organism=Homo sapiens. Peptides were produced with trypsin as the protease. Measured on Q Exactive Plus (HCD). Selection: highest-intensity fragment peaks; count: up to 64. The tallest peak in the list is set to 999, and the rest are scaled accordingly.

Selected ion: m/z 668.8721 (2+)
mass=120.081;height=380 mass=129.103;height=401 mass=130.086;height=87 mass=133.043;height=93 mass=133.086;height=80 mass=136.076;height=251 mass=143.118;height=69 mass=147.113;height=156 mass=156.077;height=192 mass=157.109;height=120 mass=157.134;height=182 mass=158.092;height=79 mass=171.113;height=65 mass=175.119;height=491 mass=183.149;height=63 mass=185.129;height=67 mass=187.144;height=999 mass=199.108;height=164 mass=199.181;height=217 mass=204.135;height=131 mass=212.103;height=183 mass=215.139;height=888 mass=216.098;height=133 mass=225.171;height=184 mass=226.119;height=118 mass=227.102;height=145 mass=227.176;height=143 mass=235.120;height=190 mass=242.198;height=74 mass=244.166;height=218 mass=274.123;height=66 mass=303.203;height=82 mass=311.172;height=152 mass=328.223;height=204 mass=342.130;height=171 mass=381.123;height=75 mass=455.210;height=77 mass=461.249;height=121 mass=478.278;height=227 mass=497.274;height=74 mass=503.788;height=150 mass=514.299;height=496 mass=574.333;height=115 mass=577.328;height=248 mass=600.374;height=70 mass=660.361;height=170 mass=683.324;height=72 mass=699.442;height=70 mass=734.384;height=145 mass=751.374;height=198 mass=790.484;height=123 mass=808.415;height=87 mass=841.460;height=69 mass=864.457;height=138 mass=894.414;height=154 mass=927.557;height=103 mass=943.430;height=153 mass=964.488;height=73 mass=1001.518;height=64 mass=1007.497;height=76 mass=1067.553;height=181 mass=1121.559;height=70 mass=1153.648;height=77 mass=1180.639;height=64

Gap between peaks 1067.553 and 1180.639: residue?
A gap of 113.086 fits leucine or isoleucine (L/I), residue mass 113.084.

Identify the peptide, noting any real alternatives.
- RIPEFSSFVVR (secure)

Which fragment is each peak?
mz,ion
120.081,Imm-F
157.109,y1-H2O
158.092,y1-NH3
175.119,y1
242.198,a2
478.278,b4-H2O
660.361,precursor-NH3 2+
841.460,y7
964.488,b8
1067.553,y9
1180.639,y10

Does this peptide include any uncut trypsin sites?
The missed-cleavage count is 1, with no cut after R1.